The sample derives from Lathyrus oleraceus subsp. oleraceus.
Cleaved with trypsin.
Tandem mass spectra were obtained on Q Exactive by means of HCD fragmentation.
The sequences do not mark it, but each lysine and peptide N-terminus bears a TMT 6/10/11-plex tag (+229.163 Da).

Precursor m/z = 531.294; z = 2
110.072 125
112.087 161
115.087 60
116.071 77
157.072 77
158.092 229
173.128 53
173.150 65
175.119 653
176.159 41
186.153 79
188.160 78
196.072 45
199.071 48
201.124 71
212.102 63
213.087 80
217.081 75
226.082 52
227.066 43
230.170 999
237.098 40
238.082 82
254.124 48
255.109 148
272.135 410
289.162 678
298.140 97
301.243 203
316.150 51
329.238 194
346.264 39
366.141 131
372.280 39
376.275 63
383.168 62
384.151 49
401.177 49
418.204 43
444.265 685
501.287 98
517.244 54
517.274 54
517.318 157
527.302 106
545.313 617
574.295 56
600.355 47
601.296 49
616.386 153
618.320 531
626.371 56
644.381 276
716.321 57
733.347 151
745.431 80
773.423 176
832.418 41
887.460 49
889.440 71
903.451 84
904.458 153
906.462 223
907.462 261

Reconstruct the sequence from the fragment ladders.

A neutral mass of 1060.573 Da follows from the precursor at m/z 531.294 with charge 2+.

y series, reading in from the C-terminus, initial value water plus a proton (19.018):
y1 175.119: +156.101 = R
y2 289.162: +114.043 = N
y3 418.204: +129.042 = E
y4 517.274: +99.070 = V
y5 618.320: +101.046 = T
y6 733.347: +115.027 = D
How far from the last y ion to MH+? 328.23 = V with the terminal +229.16

The b series goes from the N-terminus, and its starting value is a proton (1.007):
b1 329.238: +328.231 = V with the terminal +229.16
b2 444.265: +115.027 = D
b3 545.313: +101.048 = T
b4 644.381: +99.068 = V
b5 773.423: +129.042 = E
b6 887.460: +114.037 = N
From the last b ion up to MH+ less water: 156.11 = R

For the matched peptide, VDTVENR, the calculated mass is 1060.572 Da.

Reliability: 99%
Peak annotations: immonium R-NH3 (112.087) | y1-NH3 (158.092) | int TV-CO (173.128) | y1 (175.119) | int DT-H2O (199.071) | int TV (201.124) | int DT (217.081) | whole tag (230.170) | y2-NH3 (272.135) | y2 (289.162) | int DTV-H2O (298.140) | a1 (301.243) | int DTV (316.150) | b1 (329.238) | y3-NH3 (401.177) | y3 (418.204) | b2 (444.265) | y4 (517.274) | a3 (517.318) | b3-H2O (527.302) | b3 (545.313) | y5-NH3 (601.296) | a4 (616.386) | y5 (618.320) | b4-H2O (626.371) | b4 (644.381) | y6-NH3 (716.321) | y6 (733.347) | a5 (745.431) | b5 (773.423) | b6 (887.460)